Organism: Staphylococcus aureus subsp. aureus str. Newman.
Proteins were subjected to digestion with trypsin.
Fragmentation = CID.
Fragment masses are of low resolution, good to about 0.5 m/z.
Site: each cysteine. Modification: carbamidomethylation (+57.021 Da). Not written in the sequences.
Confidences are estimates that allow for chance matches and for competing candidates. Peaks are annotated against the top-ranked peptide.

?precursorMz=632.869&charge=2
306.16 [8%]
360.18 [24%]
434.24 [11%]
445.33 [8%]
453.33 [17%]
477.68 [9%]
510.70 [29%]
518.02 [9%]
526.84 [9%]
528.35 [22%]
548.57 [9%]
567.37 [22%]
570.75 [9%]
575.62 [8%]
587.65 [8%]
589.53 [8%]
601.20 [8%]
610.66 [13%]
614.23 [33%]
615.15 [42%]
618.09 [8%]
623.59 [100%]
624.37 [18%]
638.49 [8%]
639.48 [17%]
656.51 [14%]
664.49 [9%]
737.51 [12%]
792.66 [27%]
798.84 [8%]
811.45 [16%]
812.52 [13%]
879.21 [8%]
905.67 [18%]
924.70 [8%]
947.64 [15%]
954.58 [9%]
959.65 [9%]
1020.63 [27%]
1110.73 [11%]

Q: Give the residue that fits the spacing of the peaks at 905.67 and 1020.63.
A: The two peaks differ by 114.96; this matches aspartate (D), residue mass 115.03.

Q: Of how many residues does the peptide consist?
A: A total of 10 residues.

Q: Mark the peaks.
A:
y4	528.35
y5	656.51
y6	792.66
y7	905.67
y7(2+)	453.33
y8	1020.63
y9(2+)	567.37
b3	360.18
b6	737.51
b8	947.64
b9	1110.73
y5-H2O	638.49
y5-NH3	639.48
a4	445.33
p-H2O(2+)	623.59

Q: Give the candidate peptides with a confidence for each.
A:
* MLDLK[+8.0142]QPIYK[+8.0142], probability 0.99

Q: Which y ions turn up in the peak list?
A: y4, y5, y6, y7, y8 and y9.

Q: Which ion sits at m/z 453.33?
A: That's y7(2+) at m/z 453.33, in other words the last 7 residues (LKQPIYK), charge 2+.